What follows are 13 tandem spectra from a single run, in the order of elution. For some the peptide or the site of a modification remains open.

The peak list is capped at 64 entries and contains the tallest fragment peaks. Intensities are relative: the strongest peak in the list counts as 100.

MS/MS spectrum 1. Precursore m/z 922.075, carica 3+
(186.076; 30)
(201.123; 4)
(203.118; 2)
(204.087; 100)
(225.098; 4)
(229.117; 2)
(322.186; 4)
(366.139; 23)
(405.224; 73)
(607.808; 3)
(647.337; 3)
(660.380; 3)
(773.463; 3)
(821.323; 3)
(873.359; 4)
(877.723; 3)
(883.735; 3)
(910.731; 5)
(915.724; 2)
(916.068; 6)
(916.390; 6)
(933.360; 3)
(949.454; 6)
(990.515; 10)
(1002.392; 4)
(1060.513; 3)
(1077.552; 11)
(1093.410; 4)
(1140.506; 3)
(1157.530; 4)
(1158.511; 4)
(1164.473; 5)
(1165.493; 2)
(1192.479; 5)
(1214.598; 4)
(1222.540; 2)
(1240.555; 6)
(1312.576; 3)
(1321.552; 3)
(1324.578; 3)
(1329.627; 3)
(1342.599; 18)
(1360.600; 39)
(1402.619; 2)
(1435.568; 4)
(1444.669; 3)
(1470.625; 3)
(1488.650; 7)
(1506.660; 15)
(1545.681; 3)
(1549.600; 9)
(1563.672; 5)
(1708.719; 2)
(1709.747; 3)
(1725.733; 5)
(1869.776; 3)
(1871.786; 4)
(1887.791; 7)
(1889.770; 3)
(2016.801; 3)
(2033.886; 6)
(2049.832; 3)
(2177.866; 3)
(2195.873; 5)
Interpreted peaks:
660.380	y5
773.463	y6
990.515	y8
1077.552	y9
1214.598	y10
607.808	y10^2
1329.627	y11
1324.578	y22^2
229.117	b2
933.360	b8
1093.410	b9
1192.479	b10
1549.600	b13
1060.513	y9-NH3
201.123	a2
1164.473	a10
915.724	prec-H2O^3
916.068	prec-NH3^3
Possible peptides: {"DLERDSGC[Carbamidomethyl]C[Carbamidomethyl]VQNDHSGC[Carbamidomethyl]IQTQRK picked at isotope +1": "very likely"}

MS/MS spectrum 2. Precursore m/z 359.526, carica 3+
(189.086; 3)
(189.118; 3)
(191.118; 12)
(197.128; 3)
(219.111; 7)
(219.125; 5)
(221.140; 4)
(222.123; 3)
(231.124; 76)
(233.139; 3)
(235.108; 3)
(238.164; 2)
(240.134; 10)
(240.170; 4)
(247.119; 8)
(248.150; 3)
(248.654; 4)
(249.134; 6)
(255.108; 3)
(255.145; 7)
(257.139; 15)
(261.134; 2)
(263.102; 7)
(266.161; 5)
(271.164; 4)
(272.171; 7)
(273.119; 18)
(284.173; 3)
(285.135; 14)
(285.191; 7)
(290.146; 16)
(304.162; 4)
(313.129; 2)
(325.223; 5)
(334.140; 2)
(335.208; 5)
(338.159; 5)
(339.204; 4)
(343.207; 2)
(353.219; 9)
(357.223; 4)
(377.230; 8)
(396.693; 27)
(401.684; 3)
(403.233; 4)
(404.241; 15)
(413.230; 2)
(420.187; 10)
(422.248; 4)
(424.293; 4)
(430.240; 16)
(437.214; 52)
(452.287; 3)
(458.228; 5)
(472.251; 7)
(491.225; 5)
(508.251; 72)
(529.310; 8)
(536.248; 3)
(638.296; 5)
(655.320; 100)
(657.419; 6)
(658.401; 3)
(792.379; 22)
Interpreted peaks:
290.146	y2
437.214	y3
219.111	y3^2
508.251	y4
655.320	y5
792.379	y6
396.693	y6^2
285.191	b2
422.248	b3
273.119	y2-NH3
420.187	y3-NH3
491.225	y4-NH3
638.296	y5-NH3
404.241	b3-H2O
235.108	int(FD-CO)
257.139	int(HF-CO)
263.102	int(FD)
285.135	int(HF)
334.140	int(AFD)
Possible peptides: {"VK[Carbamidomethyl]HFAFDR": "toss-up", "[Carbamidomethyl]-VKHFAFDR": "long shot"}

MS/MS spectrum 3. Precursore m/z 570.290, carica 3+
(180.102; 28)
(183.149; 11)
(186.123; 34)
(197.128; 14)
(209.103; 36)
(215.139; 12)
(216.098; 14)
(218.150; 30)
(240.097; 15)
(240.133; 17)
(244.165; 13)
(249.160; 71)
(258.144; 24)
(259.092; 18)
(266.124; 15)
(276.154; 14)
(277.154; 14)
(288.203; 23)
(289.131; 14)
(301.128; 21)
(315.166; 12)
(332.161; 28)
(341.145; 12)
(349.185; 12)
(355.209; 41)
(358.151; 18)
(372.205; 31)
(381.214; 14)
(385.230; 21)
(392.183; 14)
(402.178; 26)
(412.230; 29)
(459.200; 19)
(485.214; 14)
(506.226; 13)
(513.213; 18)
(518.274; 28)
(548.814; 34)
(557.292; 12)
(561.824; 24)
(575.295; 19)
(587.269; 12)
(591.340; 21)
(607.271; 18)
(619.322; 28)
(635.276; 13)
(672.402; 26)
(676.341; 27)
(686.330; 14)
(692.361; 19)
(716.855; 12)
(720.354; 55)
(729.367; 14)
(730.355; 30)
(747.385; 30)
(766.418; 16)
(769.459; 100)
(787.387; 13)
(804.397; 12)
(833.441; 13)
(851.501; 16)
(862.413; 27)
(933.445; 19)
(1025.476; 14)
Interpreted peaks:
218.150	y2
355.209	y3
518.274	y4
619.322	y5
747.385	y6
716.855	y11^2
277.154	b2
720.354	b5
833.441	b6
729.367	y6-H2O
730.355	y6-NH3
249.160	a2
692.361	a5
402.178	int(TYH)
557.292	int(K[Carbamidomethyl]EEL)
607.271	int(YK[Carbamidomethyl]EE)
Possible peptides: {"LYK[Carbamidomethyl]EELEQTYHAK": "toss-up", "LYKEE[Carbamidomethyl]LEQTYHAK": "long shot", "LYKE[Carbamidomethyl]ELEQTYHAK": "long shot"}

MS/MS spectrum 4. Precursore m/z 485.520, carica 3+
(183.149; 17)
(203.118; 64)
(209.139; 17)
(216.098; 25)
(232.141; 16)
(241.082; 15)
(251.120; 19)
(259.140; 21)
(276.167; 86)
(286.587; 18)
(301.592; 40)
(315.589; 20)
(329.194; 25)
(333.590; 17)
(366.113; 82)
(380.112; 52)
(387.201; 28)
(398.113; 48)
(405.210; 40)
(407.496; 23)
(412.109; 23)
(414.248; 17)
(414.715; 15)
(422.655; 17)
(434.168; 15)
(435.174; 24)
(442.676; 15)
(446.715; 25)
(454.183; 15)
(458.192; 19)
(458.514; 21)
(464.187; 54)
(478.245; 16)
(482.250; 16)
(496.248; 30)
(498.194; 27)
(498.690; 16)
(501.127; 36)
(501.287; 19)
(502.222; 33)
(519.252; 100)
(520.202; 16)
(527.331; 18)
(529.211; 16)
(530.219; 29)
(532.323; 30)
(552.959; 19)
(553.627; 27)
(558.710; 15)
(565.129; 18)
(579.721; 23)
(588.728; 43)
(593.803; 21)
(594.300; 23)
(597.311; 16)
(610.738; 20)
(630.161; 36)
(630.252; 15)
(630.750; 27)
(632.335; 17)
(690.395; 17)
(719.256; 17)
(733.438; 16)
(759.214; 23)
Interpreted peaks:
276.167	y2
405.210	y3
519.252	y4
632.335	y5
529.211	y8^2
610.738	y9^2
407.496	y9^3
565.129	b4
259.140	y2-NH3
387.201	y3-H2O
502.222	y4-NH3
520.202	y8-H2O^2
501.127	b4-CH4SO
759.214	b6-CH4SO
464.187	prec-CH4SO^3
Possible peptides: {"SM[Oxidation]YEEEINETR + a calcium ion in place of two protons (+37.947 Da) (site open)": "very likely"}

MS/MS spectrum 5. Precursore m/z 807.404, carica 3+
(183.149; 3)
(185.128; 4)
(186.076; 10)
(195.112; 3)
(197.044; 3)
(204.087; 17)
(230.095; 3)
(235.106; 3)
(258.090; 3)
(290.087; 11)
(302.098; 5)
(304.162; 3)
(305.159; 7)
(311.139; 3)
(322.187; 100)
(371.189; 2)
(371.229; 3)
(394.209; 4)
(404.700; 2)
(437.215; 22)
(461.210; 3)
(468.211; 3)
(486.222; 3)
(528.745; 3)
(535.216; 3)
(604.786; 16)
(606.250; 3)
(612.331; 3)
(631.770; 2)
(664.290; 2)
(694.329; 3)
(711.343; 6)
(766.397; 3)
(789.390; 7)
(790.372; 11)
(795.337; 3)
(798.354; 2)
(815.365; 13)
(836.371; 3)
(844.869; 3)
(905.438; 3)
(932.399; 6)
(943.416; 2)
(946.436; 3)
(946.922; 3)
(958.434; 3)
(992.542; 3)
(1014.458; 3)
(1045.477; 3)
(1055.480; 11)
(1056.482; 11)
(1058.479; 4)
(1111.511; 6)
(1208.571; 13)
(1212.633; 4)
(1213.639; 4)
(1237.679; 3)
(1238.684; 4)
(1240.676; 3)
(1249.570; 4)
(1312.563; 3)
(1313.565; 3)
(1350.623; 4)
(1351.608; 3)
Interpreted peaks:
461.210	y5
815.365	y9
943.416	y10
1014.458	y11
1111.511	y12
1208.571	y13
604.786	y13^2
711.343	b8
404.700	b9^2
905.438	b10
1212.633	b13
322.187	b3-H2O
195.112	int(PP)
394.209	int(PPAQ)
1213.639	b13 isotope
Possible peptides: {"[Carbamidomethyl]-GPKGEGAGPPPPLPPAQPGAEGGGDR": "long shot", "GPK[Carbamidomethyl]GEGAGPPPPLPPAQPGAEGGGDR": "long shot"}

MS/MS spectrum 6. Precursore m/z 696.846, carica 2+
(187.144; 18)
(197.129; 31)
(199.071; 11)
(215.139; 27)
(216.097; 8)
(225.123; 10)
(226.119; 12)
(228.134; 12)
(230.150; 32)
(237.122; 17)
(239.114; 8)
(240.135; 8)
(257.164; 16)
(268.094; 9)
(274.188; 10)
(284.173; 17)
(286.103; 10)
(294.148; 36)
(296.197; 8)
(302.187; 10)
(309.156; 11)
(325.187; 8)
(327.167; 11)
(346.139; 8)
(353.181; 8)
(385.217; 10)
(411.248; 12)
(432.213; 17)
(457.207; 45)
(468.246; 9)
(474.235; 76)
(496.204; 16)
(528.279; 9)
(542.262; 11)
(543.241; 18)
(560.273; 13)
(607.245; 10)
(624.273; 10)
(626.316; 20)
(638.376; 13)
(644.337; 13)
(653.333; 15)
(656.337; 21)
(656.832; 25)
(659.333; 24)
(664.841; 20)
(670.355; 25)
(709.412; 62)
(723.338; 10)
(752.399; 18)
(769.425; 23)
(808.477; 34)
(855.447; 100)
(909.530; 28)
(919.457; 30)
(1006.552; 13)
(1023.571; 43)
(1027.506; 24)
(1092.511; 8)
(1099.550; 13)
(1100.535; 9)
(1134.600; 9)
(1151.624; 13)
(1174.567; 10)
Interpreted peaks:
294.148	y2
496.204	y4
624.273	y5
723.338	y6
919.457	y8
302.187	b2
474.235	b4
670.355	b6
769.425	b7
385.217	b7^2
1099.550	b10
230.150	y2-CH4SO
432.213	y4-CH4SO
607.245	y5-NH3
659.333	y6-CH4SO
1027.506	y10-CH4SO
284.173	b2-H2O
457.207	b4-NH3
653.333	b6-NH3
327.167	b6-NH3^2
752.399	b7-NH3
274.188	a2
296.197	int(PVV)
626.316	int(PVVQSD)
Possible peptides: {"[Delta:H(2)C(2)]-KFGDPVVQSDM[Oxidation]K": "likely"}

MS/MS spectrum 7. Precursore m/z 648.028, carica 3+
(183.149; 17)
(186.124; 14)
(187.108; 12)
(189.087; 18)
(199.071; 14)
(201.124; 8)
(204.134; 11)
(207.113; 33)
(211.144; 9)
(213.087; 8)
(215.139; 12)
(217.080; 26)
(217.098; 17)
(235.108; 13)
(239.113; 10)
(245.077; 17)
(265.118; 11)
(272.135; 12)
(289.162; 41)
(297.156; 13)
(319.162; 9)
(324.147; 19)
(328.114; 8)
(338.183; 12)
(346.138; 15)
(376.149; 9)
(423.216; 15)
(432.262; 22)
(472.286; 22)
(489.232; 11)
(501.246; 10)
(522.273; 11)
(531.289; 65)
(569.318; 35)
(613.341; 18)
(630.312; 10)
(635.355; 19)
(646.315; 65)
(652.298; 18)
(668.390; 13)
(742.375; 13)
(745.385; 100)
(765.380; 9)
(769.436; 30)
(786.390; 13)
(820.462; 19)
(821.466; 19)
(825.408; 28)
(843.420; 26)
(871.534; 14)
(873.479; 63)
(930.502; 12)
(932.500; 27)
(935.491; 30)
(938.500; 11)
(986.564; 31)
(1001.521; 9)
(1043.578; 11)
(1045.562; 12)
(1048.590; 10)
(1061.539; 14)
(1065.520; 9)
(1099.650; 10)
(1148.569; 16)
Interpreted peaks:
289.162	y2
531.289	y4
646.315	y5
745.385	y6
873.479	y7
986.564	y8
1099.650	y9
186.124	b1
742.375	b6
843.420	b7
272.135	y2-NH3
297.156	b2-NH3
825.408	b7-H2O
938.500	b8-H2O
215.139	int(TL)
245.077	int(DE)
Possible peptides: {"[Carbamidomethyl]-KQLADETLLKVDLENR": "toss-up", "K[Carbamidomethyl]QLADETLLKVDLENR": "long shot"}

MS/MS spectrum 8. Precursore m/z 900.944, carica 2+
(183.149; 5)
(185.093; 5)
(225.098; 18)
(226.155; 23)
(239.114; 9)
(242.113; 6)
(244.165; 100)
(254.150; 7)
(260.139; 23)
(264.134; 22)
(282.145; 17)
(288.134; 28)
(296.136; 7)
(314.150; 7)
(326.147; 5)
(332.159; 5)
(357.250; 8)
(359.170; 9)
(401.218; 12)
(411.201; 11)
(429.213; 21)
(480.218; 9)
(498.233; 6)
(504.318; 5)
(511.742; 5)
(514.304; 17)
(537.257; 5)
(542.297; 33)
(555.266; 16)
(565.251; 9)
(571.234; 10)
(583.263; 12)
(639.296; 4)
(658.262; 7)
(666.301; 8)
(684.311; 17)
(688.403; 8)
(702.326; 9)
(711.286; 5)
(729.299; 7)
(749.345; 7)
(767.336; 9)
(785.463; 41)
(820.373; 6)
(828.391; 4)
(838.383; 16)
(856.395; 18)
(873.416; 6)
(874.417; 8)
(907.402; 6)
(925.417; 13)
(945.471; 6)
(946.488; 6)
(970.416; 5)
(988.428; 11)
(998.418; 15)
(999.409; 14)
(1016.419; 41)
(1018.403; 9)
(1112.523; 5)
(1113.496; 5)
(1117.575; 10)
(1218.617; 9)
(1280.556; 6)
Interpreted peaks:
244.165	y2
357.250	y3
504.318	y4
688.403	y6
785.463	y7
1117.575	y10
1218.617	y11
288.134	b2
359.170	b3
583.263	b5
684.311	b6
856.395	b8
1016.419	b9
226.155	y2-H2O
565.251	b5-H2O
666.301	b6-H2O
838.383	b8-H2O
998.418	b9-H2O
260.139	a2
555.266	a5
988.428	a9
185.093	int(PS)
225.098	int(AH[Oxidation])
264.134	int(PPS-H2O)
282.145	int(PPS)
296.136	int(AAH[Oxidation])
314.150	int(PSF-H2O)
326.147	int(AH[Oxidation]T)
332.159	int(PSF)
429.213	int(PPSF)
542.297	int(PPSFL)
Possible peptides: {"TWAAH[Oxidation]TTAC[Carbamidomethyl]PPSFLPK": "likely"}

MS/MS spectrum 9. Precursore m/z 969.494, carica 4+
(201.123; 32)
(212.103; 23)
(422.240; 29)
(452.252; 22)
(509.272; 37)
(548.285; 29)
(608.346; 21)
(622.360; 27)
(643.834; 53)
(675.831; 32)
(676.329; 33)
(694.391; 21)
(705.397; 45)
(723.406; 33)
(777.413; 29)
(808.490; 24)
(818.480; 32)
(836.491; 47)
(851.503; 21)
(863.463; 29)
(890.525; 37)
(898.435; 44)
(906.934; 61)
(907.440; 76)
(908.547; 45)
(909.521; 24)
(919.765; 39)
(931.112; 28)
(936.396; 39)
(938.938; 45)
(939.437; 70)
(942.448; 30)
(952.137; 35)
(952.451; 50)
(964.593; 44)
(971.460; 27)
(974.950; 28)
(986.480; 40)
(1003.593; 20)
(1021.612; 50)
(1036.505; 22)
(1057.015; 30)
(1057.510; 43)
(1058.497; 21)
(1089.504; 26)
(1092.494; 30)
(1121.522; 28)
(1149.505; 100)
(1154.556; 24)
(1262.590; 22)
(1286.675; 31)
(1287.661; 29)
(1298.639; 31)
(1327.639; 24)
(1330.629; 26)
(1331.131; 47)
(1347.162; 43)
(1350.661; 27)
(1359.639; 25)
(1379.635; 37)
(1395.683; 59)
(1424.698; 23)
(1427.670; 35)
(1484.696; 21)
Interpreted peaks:
777.413	y6
1350.661	y11
675.831	y11^2
938.938	y16^2
1330.629	y23^2
919.765	y24^3
1427.670	y25^2
952.137	y25^3
694.391	b6
1021.612	b9
608.346	b11^2
986.480	y8-NH3
643.834	y11-CH4SO^2
906.934	y16-CH4SO^2
1395.683	y25-CH4SO^2
890.525	b8-H2O
1003.593	b9-H2O
422.240	int(PPNL)
452.252	int(PPEK)
509.272	int(PPNLS)
622.360	int(PPNLSI)
676.329	y11^2 isotope
907.440	y16-CH4SO^2 isotope
939.437	y16^2 isotope
1331.131	y23^2 isotope
Possible peptides: {"K[Carbamidomethyl]PPNLSITIPPPEKETQAPGEQDSM[Oxidation]LPEGFQNRR": "long shot", "[Carbamidomethyl]-KPPNLSITIPPPEKETQAPGEQDSM[Oxidation]LPEGFQNRR": "long shot"}

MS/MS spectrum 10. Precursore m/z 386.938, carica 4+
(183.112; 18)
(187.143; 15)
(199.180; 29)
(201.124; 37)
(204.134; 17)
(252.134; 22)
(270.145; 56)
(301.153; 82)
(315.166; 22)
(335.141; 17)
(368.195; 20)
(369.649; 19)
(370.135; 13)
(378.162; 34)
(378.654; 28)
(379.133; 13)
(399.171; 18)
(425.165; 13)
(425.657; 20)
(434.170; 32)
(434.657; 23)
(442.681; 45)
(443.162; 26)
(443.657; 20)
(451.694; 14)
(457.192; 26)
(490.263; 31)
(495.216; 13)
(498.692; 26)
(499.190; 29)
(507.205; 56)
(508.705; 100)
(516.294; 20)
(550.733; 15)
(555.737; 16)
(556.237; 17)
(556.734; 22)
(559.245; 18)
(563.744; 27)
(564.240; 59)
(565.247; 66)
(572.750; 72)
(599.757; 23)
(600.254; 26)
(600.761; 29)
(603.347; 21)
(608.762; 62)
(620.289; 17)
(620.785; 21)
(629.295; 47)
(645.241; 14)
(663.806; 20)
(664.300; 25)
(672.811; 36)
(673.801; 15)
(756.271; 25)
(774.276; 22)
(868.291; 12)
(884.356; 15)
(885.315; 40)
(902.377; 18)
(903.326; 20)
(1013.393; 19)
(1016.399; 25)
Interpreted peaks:
204.134	y2
368.195	y6^2
902.377	y7
451.694	y7^2
572.750	y9^2
629.295	y10^2
672.811	y11^2
201.124	b2
315.166	y3-NH3
884.356	y7-H2O
442.681	y7-H2O^2
1013.393	y8-H2O
507.205	y8-H2O^2
563.744	y9-H2O^2
564.240	y9-NH3^2
620.289	y10-H2O^2
620.785	y10-NH3^2
663.806	y11-H2O^2
664.300	y11-NH3^2
183.112	b2-H2O
270.145	b3-H2O
Possible peptides: {"ISSLLEEQFQQGK + a calcium ion in place of two protons (+37.947 Da) (site open)": "very likely"}

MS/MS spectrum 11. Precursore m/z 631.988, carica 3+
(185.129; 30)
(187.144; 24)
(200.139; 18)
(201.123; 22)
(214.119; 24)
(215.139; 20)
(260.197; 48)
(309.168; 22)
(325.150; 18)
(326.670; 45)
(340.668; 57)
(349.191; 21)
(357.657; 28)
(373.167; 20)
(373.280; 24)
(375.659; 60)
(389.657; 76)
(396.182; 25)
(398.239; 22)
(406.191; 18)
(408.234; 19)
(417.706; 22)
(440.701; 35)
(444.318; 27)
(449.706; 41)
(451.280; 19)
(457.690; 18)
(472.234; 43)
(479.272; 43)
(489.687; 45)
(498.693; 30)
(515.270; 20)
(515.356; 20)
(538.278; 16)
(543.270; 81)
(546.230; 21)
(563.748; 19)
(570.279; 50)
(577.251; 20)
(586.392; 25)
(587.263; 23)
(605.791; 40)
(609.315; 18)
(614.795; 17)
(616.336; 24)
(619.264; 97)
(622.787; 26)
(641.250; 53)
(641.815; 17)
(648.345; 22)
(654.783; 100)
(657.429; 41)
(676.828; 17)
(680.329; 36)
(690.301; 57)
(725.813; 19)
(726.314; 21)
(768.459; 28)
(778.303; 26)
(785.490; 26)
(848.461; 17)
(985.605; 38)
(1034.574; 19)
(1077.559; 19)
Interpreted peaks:
260.197	y2
373.280	y3
187.144	y3^2
444.318	y4
515.356	y5
586.392	y6
657.429	y7
785.490	y8
985.605	y10
641.250	b5
778.303	b6
389.657	b6^2
498.693	b8^2
619.264	b10^2
654.783	b11^2
690.301	b12^2
725.813	b13^2
768.459	y8-NH3
373.167	b3-H3PO4
472.234	b4-H3PO4
543.270	b5-H3PO4
577.251	b5-CH4SO
680.329	b6-H3PO4
340.668	b6-H3PO4^2
406.191	b7-H3PO4^2
449.706	b8-H3PO4^2
489.687	b8-H2O^2
546.230	b9-H2O^2
570.279	b10-H3PO4^2
605.791	b11-H3PO4^2
676.828	b13-H3PO4^2
185.129	int(AL)
201.123	int(SL)
214.119	int(AAA)
726.314	b13^2 isotope
Possible peptides: {"RM[Oxidation]S[Phospho]VAHMSLQAAAALLK": "near certain"}

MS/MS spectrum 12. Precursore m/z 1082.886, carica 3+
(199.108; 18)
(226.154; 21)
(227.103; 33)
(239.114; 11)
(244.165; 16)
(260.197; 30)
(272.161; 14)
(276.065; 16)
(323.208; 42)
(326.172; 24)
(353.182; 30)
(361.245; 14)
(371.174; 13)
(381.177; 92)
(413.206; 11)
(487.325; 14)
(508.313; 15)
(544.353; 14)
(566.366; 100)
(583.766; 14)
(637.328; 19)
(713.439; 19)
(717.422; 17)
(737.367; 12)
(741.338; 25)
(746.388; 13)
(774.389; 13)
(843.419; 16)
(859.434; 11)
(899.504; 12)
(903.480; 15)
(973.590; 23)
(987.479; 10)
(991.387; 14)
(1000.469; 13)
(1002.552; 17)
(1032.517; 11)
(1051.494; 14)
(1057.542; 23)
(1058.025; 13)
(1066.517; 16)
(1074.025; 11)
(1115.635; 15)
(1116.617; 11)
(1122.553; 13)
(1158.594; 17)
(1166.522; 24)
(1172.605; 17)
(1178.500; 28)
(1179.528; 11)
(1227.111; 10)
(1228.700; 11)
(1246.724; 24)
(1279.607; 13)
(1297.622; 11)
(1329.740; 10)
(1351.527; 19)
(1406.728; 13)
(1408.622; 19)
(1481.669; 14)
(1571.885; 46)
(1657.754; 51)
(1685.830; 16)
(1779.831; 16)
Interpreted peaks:
260.197	y2
487.325	y4
244.165	y4^2
717.422	y6
903.480	y8
1002.552	y9
1115.635	y10
1228.700	y11
272.161	b3
637.328	b6
774.389	b7
1051.494	b9
1166.522	b10
583.766	b10^2
1279.607	b11
1481.669	b13
741.338	b13^2
1779.831	b16
1122.553	b20^2
1000.469	b18-H2O^2
Possible peptides: {"TAVIDHHNYDISDLGQHTLIVADTENLLK picked at isotope +1": "very likely"}

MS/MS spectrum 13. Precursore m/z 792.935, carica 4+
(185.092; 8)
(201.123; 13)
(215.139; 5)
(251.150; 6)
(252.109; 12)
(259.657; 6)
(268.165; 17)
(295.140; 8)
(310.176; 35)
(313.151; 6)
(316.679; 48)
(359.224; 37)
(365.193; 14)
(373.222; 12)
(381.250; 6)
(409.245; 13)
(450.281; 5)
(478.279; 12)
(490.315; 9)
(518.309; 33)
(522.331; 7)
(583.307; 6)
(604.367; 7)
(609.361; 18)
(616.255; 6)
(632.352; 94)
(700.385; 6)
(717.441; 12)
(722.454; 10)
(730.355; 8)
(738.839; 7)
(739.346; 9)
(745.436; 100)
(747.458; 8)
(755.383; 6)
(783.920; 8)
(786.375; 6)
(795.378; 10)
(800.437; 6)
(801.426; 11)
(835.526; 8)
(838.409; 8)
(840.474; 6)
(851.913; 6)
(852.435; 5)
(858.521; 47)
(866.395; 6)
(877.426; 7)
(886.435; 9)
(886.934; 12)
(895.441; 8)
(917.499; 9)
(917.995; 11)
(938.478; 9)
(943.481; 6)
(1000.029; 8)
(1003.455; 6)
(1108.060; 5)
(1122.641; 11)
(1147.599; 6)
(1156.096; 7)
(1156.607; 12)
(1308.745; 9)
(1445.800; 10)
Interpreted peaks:
310.176	y2
409.245	y3
522.331	y4
609.361	y5
835.526	y7
1122.641	y10
1308.745	y12
1445.800	y13
1000.029	y18^2
1156.096	y21^2
268.165	b3
381.250	b4
518.309	b5
259.657	b5^2
632.352	b6
316.679	b6^2
745.436	b7
373.222	b7^2
858.521	b8
490.315	a5
717.441	a7
185.092	int(PS)
201.123	int(LS)
251.150	int(LH)
252.109	int(HN)
295.140	int(PSQ-H2O)
313.151	int(PSQ)
365.193	int(LHN)
478.279	int(LLHN)
616.255	int(PSQSTD)
1156.607	y21^2 isotope
Possible peptides: {"[Delta:H(2)C(2)]-AGLLHNILPSQSTDLHHSVGTELLSLVYK": "very likely"}

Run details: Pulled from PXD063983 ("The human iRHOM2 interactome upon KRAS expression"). The sample material stems from Homo sapiens. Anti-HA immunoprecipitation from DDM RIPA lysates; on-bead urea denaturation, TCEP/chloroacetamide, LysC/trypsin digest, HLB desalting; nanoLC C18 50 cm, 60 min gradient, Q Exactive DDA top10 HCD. Sample details: material: cells (anti-HA immunoprecipitate); genotype: HA-iRhom2 wild type; treatment: KRAS G12V expression; medium: DMEM high glucose with 10% FBS; extract: anti-HA pull-down, on-bead tryptic digest. The digestion used trypsin. Data were collected with HCD fragmentation on Q Exactive.